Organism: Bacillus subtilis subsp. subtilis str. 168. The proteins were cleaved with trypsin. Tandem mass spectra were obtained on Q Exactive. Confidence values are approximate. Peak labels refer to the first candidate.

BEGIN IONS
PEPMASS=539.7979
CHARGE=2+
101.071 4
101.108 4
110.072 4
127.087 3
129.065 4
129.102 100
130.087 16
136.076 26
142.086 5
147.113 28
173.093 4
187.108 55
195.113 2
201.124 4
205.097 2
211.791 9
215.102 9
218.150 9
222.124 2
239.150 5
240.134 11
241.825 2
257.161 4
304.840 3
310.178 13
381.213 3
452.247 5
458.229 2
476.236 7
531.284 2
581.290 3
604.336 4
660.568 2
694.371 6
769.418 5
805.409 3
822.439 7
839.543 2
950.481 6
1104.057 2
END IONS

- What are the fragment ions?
  147.113 [y1 +K]; 310.178 [y2 +Y]; 381.213 [y3 +A]; 452.247 [y4 +A]; 581.290 [y5 +E]; 694.371 [y6 +L]; 822.439 [y7 +Q]; 950.481 [y8 +Q]; 257.161 [b2 +KQ]; 769.418 [b7]; 129.102 [y1-H2O]; 130.087 [y1-NH3]; 805.409 [y7-NH3]; 239.150 [b2-H2O]; 240.134 [b2-NH3]; 458.229 [b8-NH3++]; 101.108 [a1]; 531.284 [precursor-NH3++]; 101.071 [immonium Q]; 136.076 [immonium Y]

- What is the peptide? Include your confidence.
  KQQLEAAYK
Probability: 99%
Lower-ranked matches: -

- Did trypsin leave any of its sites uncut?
  1, located after K1.